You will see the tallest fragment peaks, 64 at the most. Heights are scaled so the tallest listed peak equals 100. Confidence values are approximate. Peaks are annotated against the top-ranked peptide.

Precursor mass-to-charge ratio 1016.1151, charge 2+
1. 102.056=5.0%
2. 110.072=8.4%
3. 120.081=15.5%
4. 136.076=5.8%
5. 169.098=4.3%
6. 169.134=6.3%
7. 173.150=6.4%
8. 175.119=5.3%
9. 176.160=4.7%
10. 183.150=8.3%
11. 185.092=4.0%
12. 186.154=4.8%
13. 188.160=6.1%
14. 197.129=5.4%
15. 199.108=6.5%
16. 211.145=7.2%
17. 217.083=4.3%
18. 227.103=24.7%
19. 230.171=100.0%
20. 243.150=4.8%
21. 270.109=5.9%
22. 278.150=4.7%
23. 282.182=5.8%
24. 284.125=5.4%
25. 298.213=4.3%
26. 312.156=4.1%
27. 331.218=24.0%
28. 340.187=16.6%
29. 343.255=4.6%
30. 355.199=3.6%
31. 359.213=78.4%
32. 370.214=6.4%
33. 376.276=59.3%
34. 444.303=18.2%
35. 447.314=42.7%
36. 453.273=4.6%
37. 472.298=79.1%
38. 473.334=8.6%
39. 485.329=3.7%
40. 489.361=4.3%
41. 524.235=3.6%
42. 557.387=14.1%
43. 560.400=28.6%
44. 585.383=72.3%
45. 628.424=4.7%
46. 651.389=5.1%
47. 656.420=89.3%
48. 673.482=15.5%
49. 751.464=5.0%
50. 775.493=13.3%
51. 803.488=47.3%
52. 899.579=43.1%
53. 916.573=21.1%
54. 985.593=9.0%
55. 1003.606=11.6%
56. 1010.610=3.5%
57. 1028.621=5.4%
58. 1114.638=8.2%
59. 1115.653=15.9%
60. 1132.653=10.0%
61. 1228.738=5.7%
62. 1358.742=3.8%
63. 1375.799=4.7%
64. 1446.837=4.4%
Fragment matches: 376.276 y1, 447.314 y2, 560.400 y3, 673.482 y4, 899.579 y6, 1028.621 y7, 1115.653 y8, 1228.738 y9, 1375.799 y10, 1446.837 y11, 359.213 b1, 472.298 b2, 585.383 b3, 656.420 b4, 803.488 b5, 916.573 b6, 1003.606 b7, 1132.653 b8, 1358.742 b10, 1010.610 y7-H2O, 985.593 b7-H2O, 1114.638 b8-H2O, 331.218 a1, 444.303 a2, 557.387 a3, 628.424 a4, 775.493 a5, 199.108 int. EP-CO, 217.083 int. SE, 227.103 int. EP, 298.213 int. LLA, 340.187 int. PEI, 453.273 int. PEIL, 102.056 Imm-E, 120.081 Imm-F, 230.171 whole tag
Proposed peptide: [TMT6plex]-ELLAFLSEPEILAK[TMT6plex]
P(correct): 99%
PTMs: a TMT 6/10/11-plex tag on the N-terminus and a TMT 6/10/11-plex tag on K14 | Molecular formula: C90[13C]8H161N17[15N]2O26 | Matched intensity: 86% | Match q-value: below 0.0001 | Source protein: RAB7A-interacting MON1-CCZ1 complex subunit 1 (Rimoc1, Q8BR90) | Protein's organism: Mus musculus | Precursor neutral mass: 2030.216 Da

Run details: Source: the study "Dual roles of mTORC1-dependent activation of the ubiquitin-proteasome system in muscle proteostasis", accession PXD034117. In terms of species, the sample is from Mus musculus. Sample details: material: skeletal muscle. The protein sample was treated with trypsin for digestion. Analysis was carried out on Q Exactive HF.